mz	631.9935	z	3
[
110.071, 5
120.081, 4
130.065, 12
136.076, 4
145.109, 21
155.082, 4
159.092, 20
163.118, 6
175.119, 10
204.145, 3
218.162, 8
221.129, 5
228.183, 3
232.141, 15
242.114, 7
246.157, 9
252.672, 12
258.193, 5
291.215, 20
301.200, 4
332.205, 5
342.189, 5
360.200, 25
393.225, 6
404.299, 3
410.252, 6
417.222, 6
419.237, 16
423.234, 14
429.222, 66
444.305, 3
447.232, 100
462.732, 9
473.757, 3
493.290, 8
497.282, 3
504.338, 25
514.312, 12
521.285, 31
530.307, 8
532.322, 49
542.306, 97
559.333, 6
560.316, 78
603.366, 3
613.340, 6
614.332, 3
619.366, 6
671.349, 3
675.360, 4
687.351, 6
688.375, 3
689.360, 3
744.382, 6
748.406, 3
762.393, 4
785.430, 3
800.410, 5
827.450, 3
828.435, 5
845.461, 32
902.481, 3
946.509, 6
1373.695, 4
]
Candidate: [iTRAQ4plex]-TFQPGSWTPEDGK[iTRAQ4plex]R
Certainty: 99%
Lower-ranked matches: nothing close
Calculated mass: 1892.9624 Da
Mass error: -2.0 ppm
Share of listed intensity explained: 30%
Taxon: Mus musculus
Order not shown by the fragments: P4-G5, G12-K13
Fragment assignments:
120.081 → imm(F)
145.109 → whole tag
159.092 → imm(W)
175.119 → y1
218.162 → a1
242.114 → internal PGS
246.157 → b1
252.672 → y3++
393.225 → b2
423.234 → y6++
473.757 → y7++
493.290 → a3
504.338 → y3
521.285 → b3
619.366 → y4
671.349 → internal PEDGK[iTRAQ4plex]
675.360 → b5
687.351 → y11++
744.382 → b6-H2O
748.406 → y5
762.393 → b6
827.450 → y6-H2O
828.435 → y6-NH3
845.461 → y6
946.509 → y7
1373.695 → y11

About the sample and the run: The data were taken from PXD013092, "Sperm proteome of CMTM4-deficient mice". The sample is from Mus musculus. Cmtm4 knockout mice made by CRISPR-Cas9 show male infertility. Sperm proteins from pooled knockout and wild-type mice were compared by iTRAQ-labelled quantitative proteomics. Experimental condition: material: sperm; itraq mix: Cmtm4 knockout and wild type. Digested with trypsin. Which instrument? Q Exactive.